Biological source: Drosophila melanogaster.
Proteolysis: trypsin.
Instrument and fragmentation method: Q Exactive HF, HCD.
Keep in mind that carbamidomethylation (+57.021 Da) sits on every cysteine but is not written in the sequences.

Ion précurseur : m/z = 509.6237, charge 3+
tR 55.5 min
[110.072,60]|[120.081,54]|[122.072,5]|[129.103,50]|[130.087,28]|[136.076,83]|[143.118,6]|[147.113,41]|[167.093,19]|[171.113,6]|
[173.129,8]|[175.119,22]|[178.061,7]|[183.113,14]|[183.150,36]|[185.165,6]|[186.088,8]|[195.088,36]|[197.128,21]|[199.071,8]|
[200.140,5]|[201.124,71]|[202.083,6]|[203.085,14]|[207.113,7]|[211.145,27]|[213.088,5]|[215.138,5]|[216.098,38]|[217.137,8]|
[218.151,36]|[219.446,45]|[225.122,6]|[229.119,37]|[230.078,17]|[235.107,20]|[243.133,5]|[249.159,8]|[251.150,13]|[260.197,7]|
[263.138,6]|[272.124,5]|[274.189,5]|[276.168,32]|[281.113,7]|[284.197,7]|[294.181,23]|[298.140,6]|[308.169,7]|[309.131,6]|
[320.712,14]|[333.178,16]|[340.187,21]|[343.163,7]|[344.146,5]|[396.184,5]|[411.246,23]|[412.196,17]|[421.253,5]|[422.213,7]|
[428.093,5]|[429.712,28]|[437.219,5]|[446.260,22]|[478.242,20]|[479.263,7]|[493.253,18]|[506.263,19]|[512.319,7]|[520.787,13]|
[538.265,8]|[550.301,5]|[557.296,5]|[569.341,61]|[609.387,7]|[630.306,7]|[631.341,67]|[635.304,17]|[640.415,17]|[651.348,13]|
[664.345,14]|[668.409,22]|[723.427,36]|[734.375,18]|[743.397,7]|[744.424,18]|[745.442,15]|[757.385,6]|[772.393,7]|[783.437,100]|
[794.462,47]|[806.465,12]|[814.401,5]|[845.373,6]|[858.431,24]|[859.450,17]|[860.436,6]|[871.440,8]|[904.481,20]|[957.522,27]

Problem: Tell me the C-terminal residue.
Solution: Lysine (K)

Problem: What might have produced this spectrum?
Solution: LRELGVDLGQLDAK
Confidence: confident

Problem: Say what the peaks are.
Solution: 783.437 is b7, 201.124 is y2-NH3, 631.341 is y6, 569.341 is b5, 129.103 is y1-H2O, 147.113 is y1, 218.151 is y2, 276.168 is b5-H2O++, 130.087 is y1-NH3, 446.260 is y4, 668.409 is b6, 167.093 is y3++, 744.424 is y7, 640.415 is a6, 859.450 is y8, 333.178 is y3, 512.319 is b4, 200.140 is y2-H2O, 272.124 is int. GVD, 557.296 is y5-NH3
Probable co-eluting peptide: NDLDLYANVVHVR, 3+, precursor 509.94. Ions: 175.119 is y1, 230.078 is b2, 274.189 is y2, 343.163 is b3, 411.246 is y3, 609.387 is y5, 723.427 is y6, 794.462 is y7, 957.522 is y8